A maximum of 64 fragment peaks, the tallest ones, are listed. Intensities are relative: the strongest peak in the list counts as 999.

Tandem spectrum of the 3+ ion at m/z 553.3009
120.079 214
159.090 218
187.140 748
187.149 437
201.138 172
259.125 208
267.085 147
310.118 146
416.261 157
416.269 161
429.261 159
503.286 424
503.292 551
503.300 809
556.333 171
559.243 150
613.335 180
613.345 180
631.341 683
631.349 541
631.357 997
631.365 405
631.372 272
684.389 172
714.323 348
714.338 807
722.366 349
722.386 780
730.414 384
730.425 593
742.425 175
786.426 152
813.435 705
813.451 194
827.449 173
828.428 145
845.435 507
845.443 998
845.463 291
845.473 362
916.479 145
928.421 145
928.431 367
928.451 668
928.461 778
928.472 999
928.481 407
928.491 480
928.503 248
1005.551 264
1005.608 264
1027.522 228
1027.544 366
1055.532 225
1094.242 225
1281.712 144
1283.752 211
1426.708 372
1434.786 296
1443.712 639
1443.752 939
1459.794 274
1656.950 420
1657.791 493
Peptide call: TIARNWADVQSQLR
Probability: 99%
PTMs: none
Formula: C71H116N24O22
Calculated mass: 1656.8696 Da
Precursor error: +6.8 ppm
Explained intensity: 34%
Bond coverage: 8 of 13
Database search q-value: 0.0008
Protein's organism: Homo sapiens
Residues the ladder does not order: T1-I2, A3-N5, Q12-R14
Assignments:
mz,ion
416.261,y3+
503.292,y4+
631.349,y5+
730.425,y6+
845.443,y7+
916.479,y8+
1443.752,y12+
722.386,y12++
556.333,b5+
813.435,b7+
928.461,b8+
1027.522,b9+
613.345,y5-H2O+
827.449,y7-H2O+
828.428,y7-NH3+
1426.708,y12-NH3+
187.140,a2+
159.090,imm(W)

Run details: Source organism: Homo sapiens. The sample: run type: fraction series; strain: IHW09061; material: HLA-homozygous B lymphoblastoid cells; medium: RPMI with 15% fetal bovine serum and sodium pyruvate; extract: HLA-DQ-bound peptides (SPVL3 antibody affinity eluate); fraction: RP-HPLC fraction 21. The samples were not digested with a protease. Instrument for these spectra: TripleTOF 5600.